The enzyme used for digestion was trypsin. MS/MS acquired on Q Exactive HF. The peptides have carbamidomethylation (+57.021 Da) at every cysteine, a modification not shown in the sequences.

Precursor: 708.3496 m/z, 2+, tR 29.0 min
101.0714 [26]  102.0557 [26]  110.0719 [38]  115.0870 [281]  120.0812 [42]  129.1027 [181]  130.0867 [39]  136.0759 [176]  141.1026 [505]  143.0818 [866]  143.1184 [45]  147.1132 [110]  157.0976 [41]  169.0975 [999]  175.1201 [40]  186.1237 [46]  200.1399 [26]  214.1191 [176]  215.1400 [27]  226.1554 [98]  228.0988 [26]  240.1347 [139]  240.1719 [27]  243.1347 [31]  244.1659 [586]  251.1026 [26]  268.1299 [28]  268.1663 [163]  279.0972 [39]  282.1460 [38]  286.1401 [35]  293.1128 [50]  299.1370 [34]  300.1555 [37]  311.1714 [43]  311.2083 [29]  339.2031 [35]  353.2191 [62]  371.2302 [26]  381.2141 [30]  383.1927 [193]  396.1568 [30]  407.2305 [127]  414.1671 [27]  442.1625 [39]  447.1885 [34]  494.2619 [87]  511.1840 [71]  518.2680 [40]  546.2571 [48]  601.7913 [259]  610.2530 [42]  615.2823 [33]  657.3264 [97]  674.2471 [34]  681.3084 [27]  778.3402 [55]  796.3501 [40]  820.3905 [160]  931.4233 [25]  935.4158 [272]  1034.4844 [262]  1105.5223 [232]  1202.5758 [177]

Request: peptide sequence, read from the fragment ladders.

Precursor m/z 708.3496 at 2+ works out to 1414.685 Da neutral mass.

In the y series, reading runs from the C-terminus and begins at water plus a proton (19.018):
y1 147.1132: +128.0954 = K
y2 244.1659: +97.0527 = P
y3 407.2305: +163.0646 = Y
y4 494.2619: +87.0314 = S
y5 657.3264: +163.0645 = Y
y6 820.3905: +163.0641 = Y
y7 935.4158: +115.0253 = D
y8 1034.4844: +99.0686 = V
y9 1105.5223: +71.0379 = A
y10 1202.5758: +97.0535 = P
Last y -> MH+ (whole peptide): 213.12 = possibly G + R, or N + V (order not shown)

b series (read from the N-terminus; start 1.007, a proton):
b2 143.0818: +142.0745 = possibly A + A
b3 214.1191: +71.0373 = A
b4 311.1714: +97.0523 = P

Combined: (142.0745 Da)APAVDYYSYPK. These steps give only the mass of each gap.

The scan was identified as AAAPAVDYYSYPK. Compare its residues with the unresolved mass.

AA accounts for the 142.0745 gap (calc. 142.074).
The whole peptide comes to 1414.677 Da, against 1414.685 measured.

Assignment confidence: very high
Fragment ions: a2 at 115.0870, y1-H2O at 129.1027, y1-NH3 at 130.0867, immonium Y at 136.0759, AP-CO internal at 141.1026, b2 at 143.0818, y1 at 147.1132, AP internal at 169.0975, a3 at 186.1237, b3 at 214.1191, y2-H2O at 226.1554, AAP internal at 240.1347, y2 at 244.1659, YS internal at 251.1026, PAV internal at 268.1663, DY internal at 279.0972, AVD internal at 286.1401, b4 at 311.1714, APAV internal at 339.2031, PAVD internal at 383.1927, YYS-H2O internal at 396.1568, y3 at 407.2305, YYS internal at 414.1671, DYY internal at 442.1625, y4 at 494.2619, PAVDY internal at 546.2571, y10++ at 601.7913, y5 at 657.3264, y6 at 820.3905, y7 at 935.4158, y8 at 1034.4844, y9 at 1105.5223, y10 at 1202.5758